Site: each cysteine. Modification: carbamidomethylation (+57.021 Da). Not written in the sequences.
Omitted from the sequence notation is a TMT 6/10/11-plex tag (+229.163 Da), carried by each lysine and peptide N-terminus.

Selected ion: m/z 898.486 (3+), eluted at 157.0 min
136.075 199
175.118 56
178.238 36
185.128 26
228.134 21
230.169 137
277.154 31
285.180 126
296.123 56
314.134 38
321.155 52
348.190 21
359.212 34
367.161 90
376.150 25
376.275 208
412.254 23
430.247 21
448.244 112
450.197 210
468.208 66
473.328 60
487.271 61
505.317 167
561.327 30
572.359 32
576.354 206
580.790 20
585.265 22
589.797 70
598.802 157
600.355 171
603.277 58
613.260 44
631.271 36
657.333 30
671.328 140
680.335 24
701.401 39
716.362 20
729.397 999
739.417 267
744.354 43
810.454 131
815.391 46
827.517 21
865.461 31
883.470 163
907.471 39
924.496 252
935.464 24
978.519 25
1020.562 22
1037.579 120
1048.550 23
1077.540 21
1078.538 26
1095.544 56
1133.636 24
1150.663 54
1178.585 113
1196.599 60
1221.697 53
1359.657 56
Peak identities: 376.275 (y1 +K), 505.317 (y2 +E), 576.354 (y3 +A), 739.417 (y4 +Y), 810.454 (y5 +A), 924.496 (y6 +N), 1037.579 (y7 +L), 1150.663 (y8 +L), 1221.697 (y9 +A), 359.212 (b1 +E), 430.247 (b2 +A), 487.271 (b3 +G), 600.355 (b4 +I), 729.397 (b5 +E), 883.470 (b7 +PG), 1095.544 (b9 +PD), 1196.599 (b10 +T), 1359.657 (b11 +Y), 907.471 (y6-NH3), 1020.562 (y7-NH3), 1133.636 (y8-NH3), 865.461 (b7-H2O), 1077.540 (b9-H2O), 1178.585 (b10-H2O), 572.359 (a4), 701.401 (a5), 185.128 (internal-LA), 228.134 (internal-LN), 277.154 (internal-YL), 296.123 (internal-PDT-H2O), 314.134 (internal-PDT), 348.190 (internal-YLA), 367.161 (internal-PGPD), 412.254 (internal-ALLN), 468.208 (internal-PGPDT), 631.271 (internal-PGPDTY), 136.075 (imm Y), 230.169 (tag ion), 1078.538 (b9-H2O+i)
Proposed peptide: EAGIEPGPDTYLALLNAYAEK
Chance of being right: 0.99
Elemental formula: C117[13C]8H195N25[15N]2O38 | Explained intensity: 74% | Bonds covered: 18 of 20 | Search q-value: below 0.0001 | Protein: PROP1-like PPR domain-containing protein (LRPPRC, A0ABI7XU63) | Protein positions: 260-280 | Protein's organism: Felis catus | Observed mass: 2692.436 Da | Order not shown by the fragments: P6-G7, P8-D9

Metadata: The sample was prepared from Felis catus. Sample details: material: kidney cortex. Digestion: trypsin. The mass spectrometer used for acquisition was Orbitrap Fusion Lumos.